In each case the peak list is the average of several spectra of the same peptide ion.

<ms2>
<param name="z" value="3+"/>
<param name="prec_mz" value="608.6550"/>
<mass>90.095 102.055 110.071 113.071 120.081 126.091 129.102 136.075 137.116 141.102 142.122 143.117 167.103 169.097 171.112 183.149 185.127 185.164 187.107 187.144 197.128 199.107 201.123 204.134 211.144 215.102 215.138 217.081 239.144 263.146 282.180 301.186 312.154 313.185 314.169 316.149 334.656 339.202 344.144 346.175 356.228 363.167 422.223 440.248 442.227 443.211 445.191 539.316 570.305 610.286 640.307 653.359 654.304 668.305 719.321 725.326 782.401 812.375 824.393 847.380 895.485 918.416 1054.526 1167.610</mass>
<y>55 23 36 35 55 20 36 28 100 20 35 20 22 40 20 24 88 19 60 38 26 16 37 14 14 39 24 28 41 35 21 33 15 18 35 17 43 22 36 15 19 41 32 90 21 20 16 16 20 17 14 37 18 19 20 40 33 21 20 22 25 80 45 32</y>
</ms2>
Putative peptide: ITDVEVLK[Label:13C(6)15N(2)]AQFEEER[Label:13C(6)15N(4)]
ID confidence: 0.99
Lower-ranked matches: none
Modified residues: a heavy SILAC label on K8 and a heavy SILAC label on R15
Molecular formula: C67[13C]12H128N14[15N]6O28
Explained intensity: 29%
Protein match: Elongation factor Ts (tsf, P0A6P1)
Order not fixed by the main ion series: I1-T2, D3-V6, F11-E12
Labelled peaks: 102.055 imm. E; 120.081 imm. F; 185.127 y1; 187.144 a2; 197.128 b2-H2O; 215.138 b2; 312.154 b3-H2O; 314.169 y2; 316.149 int. TDV; 344.144 int. DVE; 443.211 y3; 445.191 int. TDVE; 719.321 y5; 847.380 y6; 918.416 y7; 1054.526 y8; 1167.610 y9

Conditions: The sample material stems from Escherichia coli. Which fragmentation method? HCD.